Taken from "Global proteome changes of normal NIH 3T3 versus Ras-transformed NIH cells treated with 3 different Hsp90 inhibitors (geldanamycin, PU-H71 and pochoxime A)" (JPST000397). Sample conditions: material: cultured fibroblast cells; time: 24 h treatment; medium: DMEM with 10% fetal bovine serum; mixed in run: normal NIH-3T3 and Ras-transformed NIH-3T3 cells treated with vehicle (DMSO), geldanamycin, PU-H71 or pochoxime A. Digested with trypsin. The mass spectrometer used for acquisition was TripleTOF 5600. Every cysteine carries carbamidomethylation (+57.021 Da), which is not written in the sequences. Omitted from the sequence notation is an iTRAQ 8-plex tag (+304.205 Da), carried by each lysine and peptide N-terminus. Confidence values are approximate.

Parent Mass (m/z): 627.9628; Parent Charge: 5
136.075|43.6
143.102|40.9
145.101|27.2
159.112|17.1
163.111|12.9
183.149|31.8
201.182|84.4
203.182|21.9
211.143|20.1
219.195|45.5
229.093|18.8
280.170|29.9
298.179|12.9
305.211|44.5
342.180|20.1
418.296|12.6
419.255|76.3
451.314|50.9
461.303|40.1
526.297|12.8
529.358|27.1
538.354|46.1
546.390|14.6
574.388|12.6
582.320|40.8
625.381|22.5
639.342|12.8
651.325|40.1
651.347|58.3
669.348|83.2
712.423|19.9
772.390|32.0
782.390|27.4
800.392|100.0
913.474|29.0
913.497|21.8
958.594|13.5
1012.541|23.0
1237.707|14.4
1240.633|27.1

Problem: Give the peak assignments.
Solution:
451.314,y1 +K
538.354,y2 +S
625.381,y3 +S
712.423,y4 +S
1237.707,y9
419.255,b1 +N
582.320,b2 +Y
669.348,b3 +S
800.392,b4 +M
913.474,b5 +I
1012.541,b6 +V
1240.633,b8 +NN
651.347,b3-H2O
782.390,b4-H2O
183.149,internal PI-CO
211.143,internal PI
229.093,internal NN
342.180,internal NNL
546.390,internal LK
136.075,imm. Y
305.211,tag ion

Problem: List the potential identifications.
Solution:
  NYSMIVNNLLKPISVESSSK, 0.99

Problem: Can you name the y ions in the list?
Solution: y1, y2, y3, y4 and y9.

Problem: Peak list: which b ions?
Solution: b1, b2, b3, b4, b5, b6 and b8.